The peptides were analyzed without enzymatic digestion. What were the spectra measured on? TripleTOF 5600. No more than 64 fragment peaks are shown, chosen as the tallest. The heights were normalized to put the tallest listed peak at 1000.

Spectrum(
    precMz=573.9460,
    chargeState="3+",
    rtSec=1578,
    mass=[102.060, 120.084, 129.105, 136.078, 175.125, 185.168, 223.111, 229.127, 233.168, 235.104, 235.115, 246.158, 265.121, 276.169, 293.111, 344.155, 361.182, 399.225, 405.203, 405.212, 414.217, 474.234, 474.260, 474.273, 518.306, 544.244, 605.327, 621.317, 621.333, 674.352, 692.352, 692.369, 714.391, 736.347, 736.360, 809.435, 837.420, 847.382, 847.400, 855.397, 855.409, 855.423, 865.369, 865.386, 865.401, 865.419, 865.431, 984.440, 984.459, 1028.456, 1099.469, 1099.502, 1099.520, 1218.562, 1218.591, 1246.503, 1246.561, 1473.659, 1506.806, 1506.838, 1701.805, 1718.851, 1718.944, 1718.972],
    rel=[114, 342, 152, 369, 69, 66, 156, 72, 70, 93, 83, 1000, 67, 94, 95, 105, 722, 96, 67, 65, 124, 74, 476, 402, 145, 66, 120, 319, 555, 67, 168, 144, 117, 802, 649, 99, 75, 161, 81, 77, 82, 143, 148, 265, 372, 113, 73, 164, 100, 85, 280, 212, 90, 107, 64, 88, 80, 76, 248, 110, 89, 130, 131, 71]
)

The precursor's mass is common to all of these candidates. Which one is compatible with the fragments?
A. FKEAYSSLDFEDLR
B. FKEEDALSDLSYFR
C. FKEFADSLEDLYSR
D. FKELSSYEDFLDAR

Answer: D

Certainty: 0.99
Ions assigned: {"y2": 246.158, "y3": 361.182, "y6": 736.360, "y5": 621.333, "y4": 474.273, "y7": 865.401, "imm(Y)": 136.078, "b9": 1099.502, "b6": 692.369, "b7": 855.423, "b5": 605.327, "a10": 1218.562, "y3-NH3": 344.155, "b8": 984.459, "int. YE": 293.111, "b2": 276.169, "y8": 1028.456, "y7-H2O": 847.400, "b10": 1246.561, "b7-H2O": 837.420, "y2-NH3": 229.127, "b6-H2O": 674.352, "b3": 405.212}